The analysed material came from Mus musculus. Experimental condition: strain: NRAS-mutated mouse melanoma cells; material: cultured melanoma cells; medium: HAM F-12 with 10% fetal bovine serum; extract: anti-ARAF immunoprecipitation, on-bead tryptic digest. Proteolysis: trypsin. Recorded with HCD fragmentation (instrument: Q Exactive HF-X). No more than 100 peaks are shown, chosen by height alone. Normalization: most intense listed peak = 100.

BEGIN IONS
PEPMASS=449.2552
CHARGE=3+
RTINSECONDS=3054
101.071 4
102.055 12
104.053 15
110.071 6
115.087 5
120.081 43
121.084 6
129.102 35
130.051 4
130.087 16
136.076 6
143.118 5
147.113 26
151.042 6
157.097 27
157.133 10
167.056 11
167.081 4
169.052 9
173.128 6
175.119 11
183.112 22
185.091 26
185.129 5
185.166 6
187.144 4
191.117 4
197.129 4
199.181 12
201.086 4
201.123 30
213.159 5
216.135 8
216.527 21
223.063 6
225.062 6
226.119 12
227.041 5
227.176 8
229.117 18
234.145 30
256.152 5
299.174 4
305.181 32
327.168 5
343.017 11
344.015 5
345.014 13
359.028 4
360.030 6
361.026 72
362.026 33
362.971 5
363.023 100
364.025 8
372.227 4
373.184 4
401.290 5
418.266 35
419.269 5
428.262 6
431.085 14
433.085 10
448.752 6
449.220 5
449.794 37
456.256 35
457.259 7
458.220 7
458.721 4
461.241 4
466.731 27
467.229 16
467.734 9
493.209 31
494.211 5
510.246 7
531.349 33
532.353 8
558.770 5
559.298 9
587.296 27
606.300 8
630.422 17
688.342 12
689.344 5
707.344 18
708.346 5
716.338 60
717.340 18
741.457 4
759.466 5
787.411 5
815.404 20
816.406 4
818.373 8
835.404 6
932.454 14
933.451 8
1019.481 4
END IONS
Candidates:
1. VRAEMEVLLASK - 0.99
PTMs: none; Monoisotopic mass: 1344.7435 Da; Mass error: +0.2 ppm; Explained intensity: 40%; Cleavages seen: 8 of 11; Source protein: Plectin (Plec, Q9QXS1); Protein positions: 1905-1916; Protein's organism: Mus musculus; Order not fixed by the main ion series: V1-E4
Annotated peaks: 147.113 = y1 | 234.145 = y2 | 305.181 = y3 | 418.266 = y4 | 531.349 = y5 | 630.422 = y6 | 759.466 = y7 | 456.256 = b4 | 587.296 = b5 | 716.338 = b6 | 815.404 = b7 | 129.102 = y1-H2O | 130.087 = y1-NH3 | 216.135 = y2-H2O | 201.123 = y4-NH3 2+ | 741.457 = y7-H2O | 120.081 = b2-NH3 2+ | 428.262 = a4 | 559.298 = a5 | 688.342 = a6 | 787.411 = a7 | 102.055 = imm. E | 104.053 = imm. M | 419.269 = y4 M+1 | 457.259 = b4 M+1 | 532.353 = y5 M+1 | 689.344 = a6 M+1 | 717.340 = b6 M+1 | 816.406 = b7 M+1